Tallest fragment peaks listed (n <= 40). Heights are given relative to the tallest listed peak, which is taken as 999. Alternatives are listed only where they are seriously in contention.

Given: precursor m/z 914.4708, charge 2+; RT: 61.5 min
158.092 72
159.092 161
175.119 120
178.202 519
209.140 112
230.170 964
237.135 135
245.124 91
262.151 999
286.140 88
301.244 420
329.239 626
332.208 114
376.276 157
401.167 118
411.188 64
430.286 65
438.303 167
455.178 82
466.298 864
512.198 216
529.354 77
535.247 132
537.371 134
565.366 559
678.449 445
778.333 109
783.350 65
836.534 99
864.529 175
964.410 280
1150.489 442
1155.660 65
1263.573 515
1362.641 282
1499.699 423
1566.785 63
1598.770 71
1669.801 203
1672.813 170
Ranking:
1) [TMT6plex]-VHVLWWNESADSR (confidence 0.99)
PTMs: a TMT 6/10/11-plex tag on the N-terminus
Elemental formula: C80[13C]4H123N22[15N]O23
Monoisotopic mass: 1826.9267 Da
Share of listed intensity explained: 80%
Cleavages seen: 9 of 12
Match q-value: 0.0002
Species: Mus musculus
Order not shown by the fragments: N7-E8, S9-D11
Peak identities: y1-NH3 (158.092), imm(W) (159.092), y1 (175.119), internal-HV-CO (209.140), whole tag (230.170), internal-HV (237.135), y2-NH3 (245.124), y2 (262.151), a1 (301.244), b1 (329.239), a2 (438.303), b2 (466.298), y5 (535.247), a3 (537.371), b3 (565.366), b4 (678.449), y7 (778.333), a5 (836.534), b5 (864.529), y8 (964.410), y9 (1150.489), y10 (1263.573), y11 (1362.641), y12 (1499.699), b11 (1566.785)

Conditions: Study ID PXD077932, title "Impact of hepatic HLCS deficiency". The sample was sourced from Mus musculus. The peptides come from proteins digested with trypsin. The mass spectrometer used was Orbitrap Fusion Lumos, with HCD as the fragmentation method.